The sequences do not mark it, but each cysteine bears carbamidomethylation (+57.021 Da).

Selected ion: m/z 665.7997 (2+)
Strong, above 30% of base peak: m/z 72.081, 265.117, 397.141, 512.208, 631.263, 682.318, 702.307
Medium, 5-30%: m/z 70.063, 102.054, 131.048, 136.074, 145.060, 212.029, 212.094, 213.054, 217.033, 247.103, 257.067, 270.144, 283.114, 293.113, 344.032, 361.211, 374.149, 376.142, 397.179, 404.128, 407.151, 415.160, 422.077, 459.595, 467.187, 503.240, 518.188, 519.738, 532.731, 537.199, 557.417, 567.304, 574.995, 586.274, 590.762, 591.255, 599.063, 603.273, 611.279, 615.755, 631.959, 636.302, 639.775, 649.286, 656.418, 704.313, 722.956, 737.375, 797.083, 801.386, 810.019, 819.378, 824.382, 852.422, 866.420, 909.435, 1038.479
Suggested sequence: EYEGGIAVGSHDP
Assignment confidence: 0.99
Close rivals: none in contention
Theoretical neutral mass: 1329.5837 Da | Explained intensity: 48% | Cleavages seen: 6 of 12 | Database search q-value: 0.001 | Protein: proline dehydrogenase (yusM, I3R1E5) | Location: 192-204 | Organism: Haloferax mediterranei | Termini: one end was not made by the enzyme
Annotated peaks: Imm-P 70.063, Imm-V 72.081, a1 102.054, Imm-Y 136.074, int. GS 145.060, a2 265.117, b2 293.113, y5 512.208, b5-H2O 518.188, y11(2+) 519.738, y6 611.279, b6-H2O 631.263, b6 649.286, y7 682.318, b7-H2O 702.307, b8-H2O 801.386, b8 819.378, y9 852.422, y10 909.435, y11 1038.479

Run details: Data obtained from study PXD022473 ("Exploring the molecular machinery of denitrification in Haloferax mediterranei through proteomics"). Taxon: Haloferax mediterranei ATCC 33500. Sample details: strain: R-4 (ATCC 33500); material: membrane fraction (detergent micelles); genotype: wild type; treatment: anaerobic with 50 mM nitrate (denitrifying); time: 6 days anaerobic incubation; medium: 20% salt water with 0.5% yeast extract; extract: Triton X-100 solubilised membrane proteins; method: reversed-phase peptide LC, positive ESI QTOF, Auto MS/MS. Proteins were digested with trypsin. Fragmentation method: CID.